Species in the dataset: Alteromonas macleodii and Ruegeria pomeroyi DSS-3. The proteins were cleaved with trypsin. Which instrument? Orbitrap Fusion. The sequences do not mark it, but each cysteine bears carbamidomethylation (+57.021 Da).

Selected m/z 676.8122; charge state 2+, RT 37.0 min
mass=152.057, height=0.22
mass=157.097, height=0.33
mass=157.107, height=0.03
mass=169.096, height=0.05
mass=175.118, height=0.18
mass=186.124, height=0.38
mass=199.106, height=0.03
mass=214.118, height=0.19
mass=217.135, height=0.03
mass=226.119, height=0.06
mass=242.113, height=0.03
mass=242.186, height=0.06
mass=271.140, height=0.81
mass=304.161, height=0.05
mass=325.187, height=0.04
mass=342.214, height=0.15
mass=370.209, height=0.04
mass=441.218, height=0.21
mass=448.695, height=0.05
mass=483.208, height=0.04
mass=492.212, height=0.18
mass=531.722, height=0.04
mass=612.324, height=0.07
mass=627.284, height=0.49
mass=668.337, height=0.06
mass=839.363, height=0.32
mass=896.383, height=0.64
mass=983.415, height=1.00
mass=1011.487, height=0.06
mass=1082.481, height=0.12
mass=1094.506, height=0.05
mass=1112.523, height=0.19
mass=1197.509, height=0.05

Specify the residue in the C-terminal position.
The residue is arginine (R).

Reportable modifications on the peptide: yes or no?
No, nothing to report.

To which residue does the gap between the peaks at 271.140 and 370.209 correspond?
With a residue mass of 99.068, valine (V) matches the gap of 99.069.

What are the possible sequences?
GVNVSGPDGEHER, near certain

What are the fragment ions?
157.097 [b(2)] | 157.107 [y(1)-H2O] | 175.118 [y(1)] | 186.124 [int VN-CO] | 214.118 [int VN] | 242.113 [int SGP] | 271.140 [b(3)] | 304.161 [y(2)] | 342.214 [a(4)] | 370.209 [b(4)] | 441.218 [y(3)] | 448.695 [y(8)^2] | 483.208 [y(9)-H2O^2] | 492.212 [y(9)^2] | 627.284 [y(5)] | 839.363 [y(7)] | 896.383 [y(8)] | 983.415 [y(9)] | 1082.481 [y(10)]